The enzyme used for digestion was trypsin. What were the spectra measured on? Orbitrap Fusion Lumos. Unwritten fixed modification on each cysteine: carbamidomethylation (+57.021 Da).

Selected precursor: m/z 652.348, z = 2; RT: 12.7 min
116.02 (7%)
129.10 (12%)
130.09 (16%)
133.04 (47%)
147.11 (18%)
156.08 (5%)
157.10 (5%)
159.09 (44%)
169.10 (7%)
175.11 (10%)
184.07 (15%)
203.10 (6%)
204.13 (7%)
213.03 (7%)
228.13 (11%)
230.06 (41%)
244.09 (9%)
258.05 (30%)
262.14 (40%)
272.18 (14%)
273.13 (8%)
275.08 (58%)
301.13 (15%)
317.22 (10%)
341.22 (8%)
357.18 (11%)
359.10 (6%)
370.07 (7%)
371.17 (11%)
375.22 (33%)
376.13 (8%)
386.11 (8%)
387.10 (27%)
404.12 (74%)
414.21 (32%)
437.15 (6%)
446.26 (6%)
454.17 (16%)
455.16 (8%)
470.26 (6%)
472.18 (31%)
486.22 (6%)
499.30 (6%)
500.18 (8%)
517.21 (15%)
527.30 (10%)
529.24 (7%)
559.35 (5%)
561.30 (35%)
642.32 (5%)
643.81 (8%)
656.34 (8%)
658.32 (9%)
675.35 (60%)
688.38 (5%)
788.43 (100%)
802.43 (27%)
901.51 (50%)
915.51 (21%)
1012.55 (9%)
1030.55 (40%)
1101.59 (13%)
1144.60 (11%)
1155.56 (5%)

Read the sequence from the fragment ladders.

With m/z 652.348 and charge 2+, the precursor has a neutral mass of 1302.681 Da.

The y-ion series, read from the C-terminus, with a start of 19.018 (water plus a proton):
y1 147.11: +128.09 = K
y2 204.13: +57.02 = G
y3 317.22: +113.09 = L/I
y4 446.26: +129.04 = E
y5 559.35: +113.09 = L/I
y6 688.38: +129.03 = E
y7 802.43: +114.05 = N
y8 915.51: +113.08 = L/I
y9 1101.59: +186.08 = W
Remaining mass between the last y ion and MH+: 202.10 = maybe T + T

What the steps support is <gap 202.10>WLNELELGK; they leave the rest open. L stands for leucine or isoleucine, which have the same mass.

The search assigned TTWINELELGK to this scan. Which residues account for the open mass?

202.10 = TT (calculated 202.095)
Whole peptide: calculated 1302.682 Da, measured 1302.681.

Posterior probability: 0.99
Matched peaks: [(159.09, "immonium W"), (802.43, "y7+"), (915.51, "y8+"), (147.11, "y1+"), (130.09, "y1-NH3+"), (1101.59, "y9+"), (129.10, "y1-H2O+"), (371.17, "b3-H2O+"), (317.22, "y3+"), (175.11, "a2+"), (204.13, "y2+"), (446.26, "y4+"), (203.10, "b2+"), (559.35, "y5+"), (688.38, "y6+")]